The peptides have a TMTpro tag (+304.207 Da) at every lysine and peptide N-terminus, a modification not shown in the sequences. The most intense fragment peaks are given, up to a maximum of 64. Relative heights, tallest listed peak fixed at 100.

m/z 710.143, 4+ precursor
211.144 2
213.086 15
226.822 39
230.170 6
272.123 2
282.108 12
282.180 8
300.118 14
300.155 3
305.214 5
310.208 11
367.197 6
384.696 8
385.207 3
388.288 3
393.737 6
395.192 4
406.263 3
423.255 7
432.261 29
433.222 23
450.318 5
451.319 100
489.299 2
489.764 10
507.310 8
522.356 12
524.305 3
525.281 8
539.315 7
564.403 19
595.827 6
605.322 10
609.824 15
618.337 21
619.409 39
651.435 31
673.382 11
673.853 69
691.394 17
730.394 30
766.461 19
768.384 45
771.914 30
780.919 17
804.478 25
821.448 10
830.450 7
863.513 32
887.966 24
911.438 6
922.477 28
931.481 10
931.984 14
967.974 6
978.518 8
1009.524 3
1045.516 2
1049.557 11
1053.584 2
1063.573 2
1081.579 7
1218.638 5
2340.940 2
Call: SFIVENSHQITVDSLPDSIK
Estimated confidence: very high
Modified residues: only the fixed ones; Chemical formula: C114[13C]14H207N27[15N]4O40; Monoisotopic mass: 2836.5468 Da; Species: Bdellovibrio bacteriovorus; Stretches of unproven order: S1-F2, I3-S7
Assigned peaks:
211.144 2 int(LP)
213.086 15 int(PD)
226.822 39 n/a
230.170 6 n/a
272.123 2 n/a
282.108 12 int(PDS-H2O)
282.180 8 n/a
300.118 14 int(PDS)
300.155 3 n/a
305.214 5 intact tag
310.208 11 n/a
367.197 6 n/a
384.696 8 n/a
385.207 3 n/a
388.288 3 n/a
393.737 6 n/a
395.192 4 n/a
406.263 3 n/a
423.255 7 y5-H2O++
432.261 29 y5++
433.222 23 n/a
450.318 5 n/a
451.319 100 y1+
489.299 2 n/a
489.764 10 n/a
507.310 8 n/a
522.356 12 n/a
524.305 3 n/a
525.281 8 n/a
539.315 7 b2+
564.403 19 y2+
595.827 6 n/a
605.322 10 n/a
609.824 15 b8++
618.337 21 n/a
619.409 39 n/a
651.435 31 y3+
673.382 11 n/a
673.853 69 b9++
691.394 17 n/a
730.394 30 b10++
766.461 19 y4+
768.384 45 n/a
771.914 30 b11-H2O++
780.919 17 b11++
804.478 25 n/a
821.448 10 b12-H2O++
830.450 7 b12++
863.513 32 y5+
887.966 24 b13++
911.438 6 n/a
922.477 28 b14-H2O++
931.481 10 b14++
931.984 14 b14++ isotope
967.974 6 n/a
978.518 8 n/a
1009.524 3 n/a
1045.516 2 n/a
1049.557 11 n/a
1053.584 2 a7+
1063.573 2 b7-H2O+
1081.579 7 b7+
1218.638 5 b8+
2340.940 2 n/a

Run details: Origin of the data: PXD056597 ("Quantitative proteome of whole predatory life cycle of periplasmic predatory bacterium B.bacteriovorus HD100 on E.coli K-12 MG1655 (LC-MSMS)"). Origin (species): Bdellovibrio bacteriovorus HD100. The sample: strain: HD100 and K-12 MG1655; material: cell pellet; genotype: wild type; medium: Ca/HEPES buffer. Proteolysis: trypsin. Run on Orbitrap Fusion Lumos.